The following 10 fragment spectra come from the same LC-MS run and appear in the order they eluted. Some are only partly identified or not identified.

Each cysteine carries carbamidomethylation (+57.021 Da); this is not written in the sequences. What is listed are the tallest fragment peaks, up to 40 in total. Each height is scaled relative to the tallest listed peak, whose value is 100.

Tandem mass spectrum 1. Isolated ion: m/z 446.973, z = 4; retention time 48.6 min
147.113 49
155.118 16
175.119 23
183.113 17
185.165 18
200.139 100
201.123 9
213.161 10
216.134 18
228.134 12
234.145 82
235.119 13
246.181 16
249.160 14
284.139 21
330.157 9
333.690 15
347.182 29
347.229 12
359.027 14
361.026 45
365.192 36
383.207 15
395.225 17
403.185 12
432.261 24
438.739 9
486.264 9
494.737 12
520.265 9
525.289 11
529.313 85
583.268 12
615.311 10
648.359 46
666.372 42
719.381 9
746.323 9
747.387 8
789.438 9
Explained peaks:
y1 +R 175.119
y4 +HVN 525.289
y6 +GH 719.381
y9 2+ +PGD 494.737
y9 3+ 330.157
b5 583.268
Best match: LPEDQLTPGDGHHVNR (0.90)
Modifications: none
Explained intensity: 8%
Probable co-eluting peptide: NIHPWVK/2 at m/z 447.25, with y1 147.113, b2 228.134, y2 246.181, b3 365.192, y3 432.261, y4 529.313, y5 666.372

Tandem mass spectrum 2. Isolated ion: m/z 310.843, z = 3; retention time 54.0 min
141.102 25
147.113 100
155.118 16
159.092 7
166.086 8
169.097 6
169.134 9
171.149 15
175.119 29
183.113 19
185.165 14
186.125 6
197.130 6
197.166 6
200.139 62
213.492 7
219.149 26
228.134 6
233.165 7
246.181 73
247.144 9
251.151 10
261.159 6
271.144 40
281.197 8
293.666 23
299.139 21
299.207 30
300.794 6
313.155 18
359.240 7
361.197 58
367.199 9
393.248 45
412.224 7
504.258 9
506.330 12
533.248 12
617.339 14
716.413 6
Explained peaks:
y1 +R 175.119
y2 +W 361.197
y4 +GD 533.248
b2 +KG 186.125
b3 +I 299.207
b2-NH3 169.097
b3-H2O 281.197
b3-H2O 2+ 141.102
b5-H2O 2+ 219.149
W immonium 159.092
Best match: KGIVGDWR (0.98)
Modifications: none
Explained intensity: 26%
Probable co-eluting peptide: IVVLHGYK/3 at m/z 310.19, with y1 147.113, y3 367.199, y4 504.258, y5 617.339, y6 716.413

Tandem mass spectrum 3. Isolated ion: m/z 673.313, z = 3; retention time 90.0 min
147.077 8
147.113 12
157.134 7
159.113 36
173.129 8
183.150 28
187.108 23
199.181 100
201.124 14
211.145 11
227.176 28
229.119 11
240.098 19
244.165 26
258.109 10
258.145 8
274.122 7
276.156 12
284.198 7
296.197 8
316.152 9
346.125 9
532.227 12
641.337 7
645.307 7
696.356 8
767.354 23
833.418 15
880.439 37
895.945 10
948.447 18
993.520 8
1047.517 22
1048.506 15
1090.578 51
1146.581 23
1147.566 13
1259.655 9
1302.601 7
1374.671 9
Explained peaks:
y1 +K 147.113
y10 1302.601
b2 +LC 274.122
Best match: LCTNNIHCQFFTYATK (0.60)

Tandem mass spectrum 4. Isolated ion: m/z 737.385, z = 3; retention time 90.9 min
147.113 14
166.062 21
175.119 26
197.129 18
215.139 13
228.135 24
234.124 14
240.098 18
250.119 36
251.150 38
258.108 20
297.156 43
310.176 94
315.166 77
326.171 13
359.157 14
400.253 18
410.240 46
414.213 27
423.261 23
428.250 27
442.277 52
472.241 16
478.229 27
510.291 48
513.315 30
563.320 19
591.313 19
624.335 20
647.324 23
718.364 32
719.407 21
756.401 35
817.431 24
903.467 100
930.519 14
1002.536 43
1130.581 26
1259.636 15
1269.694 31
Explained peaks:
y1 +R 175.119
y5 647.324
y6 +A 718.364
y7 +V 817.431
y8 +L 930.519
y11 +PEL 1269.694
b2 +IH 251.150
b3 +Y 414.213
Best match: IHYVGQNEPELLVAHAYTR (0.90)
Modifications: none
Explained intensity: 18%
Probable co-eluting peptide: LTEQVFNEAPGIR/2 at m/z 737.39, with b2 215.139, y4 442.277, b4 472.241, y5 513.315, y7 756.401, y8 903.467, y9 1002.536, y11 1259.636

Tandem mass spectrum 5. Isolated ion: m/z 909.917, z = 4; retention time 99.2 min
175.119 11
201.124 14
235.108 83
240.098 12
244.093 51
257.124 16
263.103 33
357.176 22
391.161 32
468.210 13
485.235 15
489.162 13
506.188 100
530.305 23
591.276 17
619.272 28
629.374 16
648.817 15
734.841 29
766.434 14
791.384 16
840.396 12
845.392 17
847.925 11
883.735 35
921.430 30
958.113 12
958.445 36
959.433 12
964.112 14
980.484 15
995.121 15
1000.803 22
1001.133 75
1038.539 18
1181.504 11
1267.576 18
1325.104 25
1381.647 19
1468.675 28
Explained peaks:
y1 +R 175.119
y4 +QNL 530.305
y5 +V 629.374
y6 +H 766.434
y9 +QGS 1038.539
y11 2+ +EE 648.817
y13 +GD 1468.675
y13 2+ 734.841
y14 2+ +I 791.384
y15 2+ +L 847.925
y17 2+ +HQ 980.484
y22 2+ 1267.576
y22 3+ 845.392
y23 3+ +D 883.735
y24 3+ +L 921.430
y25 3+ +Q 964.112
b2 +DF 263.103
b3 +Q 391.161
b4 +D 506.188
b5 +I 619.272
b4-NH3 489.162
a2 235.108
a5 591.276
int. QD 244.093
int. QQ 257.124
int. QDI 357.176
int. QDIQ 485.235
Best match: DFQDIQQLDSEENDHQLIGDEEQGSHVQNLR (0.99)
Modifications: none
Explained intensity: 72%

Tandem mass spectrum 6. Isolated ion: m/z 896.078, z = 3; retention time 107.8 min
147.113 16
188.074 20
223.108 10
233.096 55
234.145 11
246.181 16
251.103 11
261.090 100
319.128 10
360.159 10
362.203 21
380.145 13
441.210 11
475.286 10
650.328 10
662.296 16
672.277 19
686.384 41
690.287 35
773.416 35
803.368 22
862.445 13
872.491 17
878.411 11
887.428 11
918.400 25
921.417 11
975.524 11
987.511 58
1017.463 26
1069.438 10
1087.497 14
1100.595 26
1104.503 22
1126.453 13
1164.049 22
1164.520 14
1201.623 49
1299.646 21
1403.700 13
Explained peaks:
y1 +K 147.113
y2 +S 234.145
y4 +GA 362.203
y5 +L 475.286
y8 +MQQ 862.445
y9 +L 975.524
y11 +PE 1201.623
y17 2+ 921.417
b2 +ME 261.090
b3 +V 360.159
a2 233.096
Best match: MEVGPTMVGDEHSDPELMQQLGASK (0.90)
Modifications: none
Explained intensity: 35%

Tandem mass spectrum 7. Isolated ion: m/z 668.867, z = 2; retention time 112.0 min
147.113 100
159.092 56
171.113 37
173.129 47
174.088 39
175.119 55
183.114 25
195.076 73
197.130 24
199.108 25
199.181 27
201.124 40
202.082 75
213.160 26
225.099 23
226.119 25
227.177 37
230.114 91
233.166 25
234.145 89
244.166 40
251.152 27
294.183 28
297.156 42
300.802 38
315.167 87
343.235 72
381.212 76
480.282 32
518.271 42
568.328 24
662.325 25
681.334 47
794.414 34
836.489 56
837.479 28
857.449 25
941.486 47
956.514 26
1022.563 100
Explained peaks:
y1 +K 147.113
y2 +S 234.145
y3 +F 381.212
y4 +V 480.282
y7 +DKL 836.489
y8 +W 1022.563
y9 2+ +L 568.328
b2 +NS 202.082
b3 +L 315.167
b7 857.449
b8 +V 956.514
b3-H2O 297.156
a2 174.088
int. SL-CO 173.129
int. SL-H2O 183.114
int. SL 201.124
int. LV 213.160
W immonium 159.092
Best match: NSLWDKLVFSK (0.99)
Modifications: none
Explained intensity: 53%
Probable co-eluting peptide: TQPTDEEM[Oxidation]LFIYSHFK/3 at m/z 667.98, with b2 230.114, y2 294.183, y4 518.271, y5 681.334, y6 794.414, y7 941.486

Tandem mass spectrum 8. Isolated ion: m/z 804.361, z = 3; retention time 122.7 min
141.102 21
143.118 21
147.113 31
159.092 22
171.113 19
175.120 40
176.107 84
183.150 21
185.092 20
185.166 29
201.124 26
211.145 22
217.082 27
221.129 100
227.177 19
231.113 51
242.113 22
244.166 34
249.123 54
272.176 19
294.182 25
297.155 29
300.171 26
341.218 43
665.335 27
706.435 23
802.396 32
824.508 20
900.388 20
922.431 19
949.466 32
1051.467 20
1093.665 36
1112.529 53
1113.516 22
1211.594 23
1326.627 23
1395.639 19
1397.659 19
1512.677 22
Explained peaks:
y1 +K 147.113
y2 +F 294.182
y5 +FSH 665.335
y6 +H 802.396
y7 +F 949.466
y8 +Y 1112.529
y9 +V 1211.594
y10 +D 1326.627
y11 +A 1397.659
y12 +D 1512.677
b2 +FT 249.123
b2-H2O 231.113
a2 221.129
int. TD 217.082
Best match: FTFTDSEADADVYFHFSHFK (0.99)
Modifications: none
Explained intensity: 43%

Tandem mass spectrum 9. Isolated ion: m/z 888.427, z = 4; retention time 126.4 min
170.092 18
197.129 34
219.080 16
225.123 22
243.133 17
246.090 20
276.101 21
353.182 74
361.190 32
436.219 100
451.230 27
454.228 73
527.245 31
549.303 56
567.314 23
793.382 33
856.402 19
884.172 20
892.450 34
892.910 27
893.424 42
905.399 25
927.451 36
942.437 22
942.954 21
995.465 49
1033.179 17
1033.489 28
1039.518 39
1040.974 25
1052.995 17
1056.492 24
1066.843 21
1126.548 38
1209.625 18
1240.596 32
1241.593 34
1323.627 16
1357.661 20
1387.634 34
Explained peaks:
y4 527.245
y8 927.451
y9 +E 1056.492
y15 2+ 905.399
y18 2+ +GTL 1040.974
y25 3+ 995.465
y27 3+ +TL 1066.843
b2 +[Gln->pyro-Glu]-QL 225.123
b3 +Q 353.182
b4 +T 454.228
b5 +L 567.314
b11 1357.661
y2-H2O 243.133
b4-H2O 436.219
b5-H2O 549.303
a2 197.129
p-NH3 4+ 884.172
Best match: [Gln->pyro-Glu]-QLQTLFQEEKELGTLHEEETQEGSQKHEEL (0.90)
Modifications: cyclisation to pyroglutamate on the N-terminus
Explained intensity: 52%

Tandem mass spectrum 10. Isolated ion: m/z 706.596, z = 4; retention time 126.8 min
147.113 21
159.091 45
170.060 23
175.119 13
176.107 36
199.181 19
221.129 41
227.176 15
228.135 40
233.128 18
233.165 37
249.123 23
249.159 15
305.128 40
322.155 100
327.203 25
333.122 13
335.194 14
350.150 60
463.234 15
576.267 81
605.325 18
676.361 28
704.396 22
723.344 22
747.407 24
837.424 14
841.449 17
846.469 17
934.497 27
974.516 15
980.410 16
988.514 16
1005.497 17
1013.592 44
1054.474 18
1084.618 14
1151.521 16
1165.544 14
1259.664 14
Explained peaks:
y1 +K 147.113
y3 +TS 335.194
y7 704.396
y8 +H 841.449
y9 +F 988.514
y12 +SAL 1259.664
y19 2+ 1005.497
b2 +WY 350.150
b3 +L 463.234
a2 322.155
W immonium 159.091
Best match: WYLFGM[Oxidation]GNEVDVHSALFHGQALTSK (0.90)
Modifications: oxidation on M6
Explained intensity: 32%

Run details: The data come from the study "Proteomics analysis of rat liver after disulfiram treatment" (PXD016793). Source organism: Rattus norvegicus. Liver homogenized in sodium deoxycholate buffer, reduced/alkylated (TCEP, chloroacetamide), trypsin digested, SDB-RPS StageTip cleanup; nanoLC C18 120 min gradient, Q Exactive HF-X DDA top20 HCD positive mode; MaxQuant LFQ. Experimental condition: strain: Sprague-Dawley; material: liver; treatment: disulfiram; dose: 100 mg/kg body weight; medium: standard diet; time: 12 weeks. Digested with trypsin. The data were collected using HCD fragmentation.